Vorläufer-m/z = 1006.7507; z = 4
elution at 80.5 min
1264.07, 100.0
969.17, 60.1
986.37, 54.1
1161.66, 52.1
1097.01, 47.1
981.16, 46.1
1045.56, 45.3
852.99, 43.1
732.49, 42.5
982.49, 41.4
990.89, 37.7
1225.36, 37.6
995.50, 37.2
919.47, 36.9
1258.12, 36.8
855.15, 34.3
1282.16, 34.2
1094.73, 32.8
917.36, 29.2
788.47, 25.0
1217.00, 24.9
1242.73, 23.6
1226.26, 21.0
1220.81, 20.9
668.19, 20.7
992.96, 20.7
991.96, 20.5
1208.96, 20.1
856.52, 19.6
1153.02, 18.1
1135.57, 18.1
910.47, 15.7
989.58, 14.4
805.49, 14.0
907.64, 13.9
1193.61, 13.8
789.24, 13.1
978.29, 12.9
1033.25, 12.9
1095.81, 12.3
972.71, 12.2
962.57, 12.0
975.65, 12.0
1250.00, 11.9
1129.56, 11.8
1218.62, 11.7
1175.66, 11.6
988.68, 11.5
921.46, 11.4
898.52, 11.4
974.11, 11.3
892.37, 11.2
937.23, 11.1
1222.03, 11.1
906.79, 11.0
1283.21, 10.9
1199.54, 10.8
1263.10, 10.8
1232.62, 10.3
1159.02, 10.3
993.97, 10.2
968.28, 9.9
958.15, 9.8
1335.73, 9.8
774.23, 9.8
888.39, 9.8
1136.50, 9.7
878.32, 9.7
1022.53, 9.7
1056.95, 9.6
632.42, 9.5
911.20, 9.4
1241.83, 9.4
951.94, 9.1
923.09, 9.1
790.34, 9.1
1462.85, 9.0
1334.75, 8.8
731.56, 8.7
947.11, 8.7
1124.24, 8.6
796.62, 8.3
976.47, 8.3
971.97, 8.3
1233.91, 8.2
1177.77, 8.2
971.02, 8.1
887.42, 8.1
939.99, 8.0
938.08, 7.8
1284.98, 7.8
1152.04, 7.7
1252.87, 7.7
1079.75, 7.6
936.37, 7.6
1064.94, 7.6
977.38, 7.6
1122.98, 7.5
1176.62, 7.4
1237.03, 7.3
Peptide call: VHEEEIRELQAQLQEQQVQVEM(+15.99)DM(+15.99)SKPDLTAALR 90%
Modified residues: oxidation on M22 and oxidation on M24 | Formula: C168H279N49O61S2 | Calculated mass: 4022.9677 Da | Bond coverage: 10 of 33 | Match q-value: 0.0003 | Measured neutral mass: 4022.974 Da | Residues the ladder does not order: V1-E8, Q14-Q16, Q17-V18, Q19-D23, M24-K26, P27-R34
Interpreted peaks: 632.42 b10++, 788.47 b13++, 855.15 y22+++ or y15++, 856.52 y8, 936.37 b23+++, 981.16 b16++, 1022.53 b8, 1094.73 b18++, 1097.01 y19++ or y28+++, 1135.57 b9, 1136.50 b9 13C, 1152.04 y20-H2O++, 1218.62 y11, 1225.36 y21++, 1334.75 b11, 1462.85 b12

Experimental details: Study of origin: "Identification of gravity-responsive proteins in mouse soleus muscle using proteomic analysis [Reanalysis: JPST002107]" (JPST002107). organism=Mus musculus. The sample: strain: C57BL/6J; material: soleus muscle; treatment: hindlimb unloading. The digestion used trypsin. Instrument: LTQ Orbitrap Elite. The fragment scans are low resolution (about ±0.5 m/z).